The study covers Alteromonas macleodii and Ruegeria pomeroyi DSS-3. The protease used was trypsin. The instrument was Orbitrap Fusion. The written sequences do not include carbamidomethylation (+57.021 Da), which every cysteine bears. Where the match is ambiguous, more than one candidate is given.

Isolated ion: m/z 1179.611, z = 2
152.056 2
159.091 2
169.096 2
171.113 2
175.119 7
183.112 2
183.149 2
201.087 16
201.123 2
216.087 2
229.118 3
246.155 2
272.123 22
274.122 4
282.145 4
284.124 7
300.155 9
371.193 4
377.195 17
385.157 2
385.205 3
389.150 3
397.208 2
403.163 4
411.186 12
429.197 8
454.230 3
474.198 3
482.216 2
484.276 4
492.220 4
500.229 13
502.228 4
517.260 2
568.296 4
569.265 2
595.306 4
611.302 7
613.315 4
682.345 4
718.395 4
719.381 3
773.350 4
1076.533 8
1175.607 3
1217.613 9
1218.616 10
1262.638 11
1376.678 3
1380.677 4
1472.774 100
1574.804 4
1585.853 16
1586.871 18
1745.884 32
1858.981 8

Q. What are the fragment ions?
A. 171.11 (int(VA)), 175.12 (y1+), 201.09 (int(AE)), 201.12 (a2+), 229.12 (b2+), 246.16 (y2+), 272.12 (int(AEA)), 274.12 (int(IC)), 282.15 (b3-H2O+), 300.16 (b3+), 371.19 (int(QEL)), 377.20 (y3+), 385.21 (int(AEAI)), 411.19 (b4-H2O+), 429.20 (b4+), 474.20 (int(EAIC)), 482.22 (b5-H2O+), 484.28 (int(QELI)), 492.22 (y4+), 500.23 (b5+), 595.31 (b6-H2O+), 613.32 (b6+), 718.40 (y6+), 773.35 (b7+), 1076.53 (y9+), 1175.61 (y10+), 1262.64 (y11+), 1472.77 (y13+), 1585.85 (y14+), 1745.88 (y15+), 1858.98 (y16+)

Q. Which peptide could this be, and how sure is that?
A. EVAEAICLPLSVTQELIDMAR, 0.99

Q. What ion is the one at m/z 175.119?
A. The peak at m/z 175.119 is the ion y1+, which here means the last residue (R), charge 1+.

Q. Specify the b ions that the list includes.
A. b2, b3, b4, b5, b6 and b7.

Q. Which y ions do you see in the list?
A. y1, y2, y3, y4, y6, y9, y10, y11, y13, y14, y15 and y16.

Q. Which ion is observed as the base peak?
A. m/z 1472.774 is identified as y13+, representing the last 13 residues (PLSVTQELIDMAR), charge 1+.